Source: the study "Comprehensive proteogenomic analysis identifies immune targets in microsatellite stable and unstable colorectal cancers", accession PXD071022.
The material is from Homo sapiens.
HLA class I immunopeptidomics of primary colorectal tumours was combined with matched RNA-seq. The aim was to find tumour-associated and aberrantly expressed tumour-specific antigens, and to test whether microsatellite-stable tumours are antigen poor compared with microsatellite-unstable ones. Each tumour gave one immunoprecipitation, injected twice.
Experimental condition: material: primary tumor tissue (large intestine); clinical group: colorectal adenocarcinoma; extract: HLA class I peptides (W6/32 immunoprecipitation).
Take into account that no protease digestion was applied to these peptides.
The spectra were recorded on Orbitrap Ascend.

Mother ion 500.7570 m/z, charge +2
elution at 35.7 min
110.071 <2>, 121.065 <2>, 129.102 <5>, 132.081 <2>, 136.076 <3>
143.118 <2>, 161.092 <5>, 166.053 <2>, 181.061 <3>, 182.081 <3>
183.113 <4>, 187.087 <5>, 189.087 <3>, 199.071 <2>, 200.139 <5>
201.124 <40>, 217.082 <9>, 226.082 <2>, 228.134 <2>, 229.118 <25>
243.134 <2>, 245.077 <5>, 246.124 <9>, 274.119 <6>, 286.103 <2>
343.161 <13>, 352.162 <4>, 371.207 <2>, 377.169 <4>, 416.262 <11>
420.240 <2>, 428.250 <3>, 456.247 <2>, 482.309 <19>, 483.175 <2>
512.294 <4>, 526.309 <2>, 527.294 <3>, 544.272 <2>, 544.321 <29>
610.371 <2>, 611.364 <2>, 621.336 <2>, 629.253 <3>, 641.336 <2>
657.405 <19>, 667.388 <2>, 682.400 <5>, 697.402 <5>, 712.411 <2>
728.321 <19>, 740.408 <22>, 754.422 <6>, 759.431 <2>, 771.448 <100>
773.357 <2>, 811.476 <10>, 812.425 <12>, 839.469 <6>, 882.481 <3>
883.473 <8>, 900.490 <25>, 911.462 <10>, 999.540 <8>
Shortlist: {"TSDSQPPRL": 0.90}
Modifications: none; Calculated mass: 999.4985 Da; Precursor mass error: +0.9 ppm; Explained intensity: 9%; Cleavages seen: 4 of 8; Protein match: Mitochondrial sodium/calcium exchanger protein (SLC8B1, Q6J4K2); Residues: 409-417; Taxon: Homo sapiens; Precursor neutral mass: 999.499 Da; Order not fixed by the main ion series: T1-S2, P6-L9
What each peak is:
110.071 <2> unassigned, 121.065 <2> unassigned, 129.102 <5> unassigned, 132.081 <2> unassigned, 136.076 <3> unassigned
143.118 <2> unassigned, 161.092 <5> a2, 166.053 <2> unassigned, 181.061 <3> unassigned, 182.081 <3> unassigned
183.113 <4> unassigned, 187.087 <5> unassigned, 189.087 <3> b2, 199.071 <2> unassigned, 200.139 <5> unassigned
201.124 <40> unassigned, 217.082 <9> unassigned, 226.082 <2> unassigned, 228.134 <2> unassigned, 229.118 <25> unassigned
243.134 <2> unassigned, 245.077 <5> unassigned, 246.124 <9> unassigned, 274.119 <6> unassigned, 286.103 <2> b3-18
343.161 <13> unassigned, 352.162 <4> unassigned, 371.207 <2> unassigned, 377.169 <4> unassigned, 416.262 <11> unassigned
420.240 <2> unassigned, 428.250 <3> unassigned, 456.247 <2> unassigned, 482.309 <19> y4, 483.175 <2> unassigned
512.294 <4> unassigned, 526.309 <2> unassigned, 527.294 <3> unassigned, 544.272 <2> unassigned, 544.321 <29> unassigned
610.371 <2> y5, 611.364 <2> unassigned, 621.336 <2> unassigned, 629.253 <3> unassigned, 641.336 <2> unassigned
657.405 <19> unassigned, 667.388 <2> unassigned, 682.400 <5> unassigned, 697.402 <5> y6, 712.411 <2> unassigned
728.321 <19> unassigned, 740.408 <22> unassigned, 754.422 <6> unassigned, 759.431 <2> unassigned, 771.448 <100> unassigned
773.357 <2> unassigned, 811.476 <10> unassigned, 812.425 <12> y7, 839.469 <6> unassigned, 882.481 <3> unassigned
883.473 <8> unassigned, 900.490 <25> unassigned, 911.462 <10> unassigned, 999.540 <8> unassigned
Likely also present: VENIQRVAA, charge 2, m/z 500.28; its peaks: b2 at 229.118, b3 at 343.161, y4 at 416.262, b4 at 456.247, y5 at 544.321, y6 at 657.405, b6 at 740.408, y7 at 771.448, b7 at 839.469, y8 at 900.490